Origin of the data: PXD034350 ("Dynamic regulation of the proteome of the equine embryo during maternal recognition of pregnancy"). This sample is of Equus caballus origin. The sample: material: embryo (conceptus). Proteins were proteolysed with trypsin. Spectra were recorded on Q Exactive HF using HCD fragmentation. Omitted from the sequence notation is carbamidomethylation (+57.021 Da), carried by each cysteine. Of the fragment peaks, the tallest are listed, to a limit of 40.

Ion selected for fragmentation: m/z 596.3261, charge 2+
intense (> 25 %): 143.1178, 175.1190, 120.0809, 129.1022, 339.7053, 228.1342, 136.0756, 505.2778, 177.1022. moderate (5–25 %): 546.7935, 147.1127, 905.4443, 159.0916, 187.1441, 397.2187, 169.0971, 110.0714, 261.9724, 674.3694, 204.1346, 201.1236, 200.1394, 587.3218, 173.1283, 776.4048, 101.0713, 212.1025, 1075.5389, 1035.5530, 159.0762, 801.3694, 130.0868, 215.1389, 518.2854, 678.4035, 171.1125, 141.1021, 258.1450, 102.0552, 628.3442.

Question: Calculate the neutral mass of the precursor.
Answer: With 1.00728 as the proton mass, (m/z − 1.00728) × 2 = 1190.638 Da.

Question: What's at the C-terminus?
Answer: Arginine, i.e. R.

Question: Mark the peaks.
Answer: y1 at 175.1190; y5 at 678.4035; y5^2 at 339.7053; y6^2 at 397.2187; y8 at 1035.5530; y8^2 at 518.2854; y9^2 at 546.7935; y6-NH3 at 776.4048; y7-NH3 at 905.4443; a2 at 129.1022; p-H2O^2 at 587.3218; GI-CO internal at 143.1178; GI internal at 171.1125; immonium E at 102.0552; immonium F at 120.0809

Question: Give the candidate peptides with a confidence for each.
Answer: VGIEDIFSRR (confidence 99%)

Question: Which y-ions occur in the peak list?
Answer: y1, y5, y6, y8 and y9.

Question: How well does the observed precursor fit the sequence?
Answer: The deviation from the calculated m/z of 596.3277 is -2.6 ppm.

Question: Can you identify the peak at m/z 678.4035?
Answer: m/z 678.4035 represents y5, namely the last 5 residues (IFSRR), charge 1+.